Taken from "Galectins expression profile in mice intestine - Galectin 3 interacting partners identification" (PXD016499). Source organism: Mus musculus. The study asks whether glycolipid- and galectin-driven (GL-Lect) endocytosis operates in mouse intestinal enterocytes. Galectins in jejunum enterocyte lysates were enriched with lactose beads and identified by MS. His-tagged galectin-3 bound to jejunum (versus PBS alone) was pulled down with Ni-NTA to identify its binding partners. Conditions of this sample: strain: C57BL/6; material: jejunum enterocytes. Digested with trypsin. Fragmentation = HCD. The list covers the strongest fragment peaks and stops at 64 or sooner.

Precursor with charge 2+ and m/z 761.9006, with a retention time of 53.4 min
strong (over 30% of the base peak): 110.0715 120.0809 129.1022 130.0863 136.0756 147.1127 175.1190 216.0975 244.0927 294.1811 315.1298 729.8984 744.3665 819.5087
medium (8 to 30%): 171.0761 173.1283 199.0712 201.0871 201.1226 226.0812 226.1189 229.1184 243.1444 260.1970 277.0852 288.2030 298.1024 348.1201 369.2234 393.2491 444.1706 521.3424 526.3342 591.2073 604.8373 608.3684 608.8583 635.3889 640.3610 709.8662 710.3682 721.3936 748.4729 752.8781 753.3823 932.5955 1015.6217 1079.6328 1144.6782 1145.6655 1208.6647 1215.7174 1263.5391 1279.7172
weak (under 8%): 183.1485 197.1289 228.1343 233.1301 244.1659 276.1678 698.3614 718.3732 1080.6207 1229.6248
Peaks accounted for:
147.1127 y1 +K
294.1811 y2 +F
393.2491 y3 +V
521.3424 y4 +K
635.3889 y5 +N
748.4729 y6 +I
819.5087 y7 +A
932.5955 y8 +L
1079.6328 y9 +M(ox)
1208.6647 y10 +E
604.8373 y10++
1279.7172 y11 +A
640.3610 y11++
244.0927 b2 +NE
315.1298 b3 +A
444.1706 b4 +E
591.2073 b5 +M(ox)
1229.6248 b11
129.1022 y1-H2O
130.0863 y1-NH3
1144.6782 y10-CH4SO
1215.7174 y11-CH4SO
226.0812 b2-H2O
298.1024 b3-NH3
216.0975 a2
729.8984 prec-CH4SO++
753.3823 prec-NH3++
201.0871 internal-EA
228.1343 internal-IN
243.1444 internal-NK
277.0852 internal-EM(ox)
348.1201 internal-AEM(ox)
120.0809 imm. F
Rank 1: NEAEM(ox)LAINKVFK, confident, 99%
Modified residues: oxidation on M5
Molecular formula: C67H111N17O21S
Cleavages seen: 11 of 12
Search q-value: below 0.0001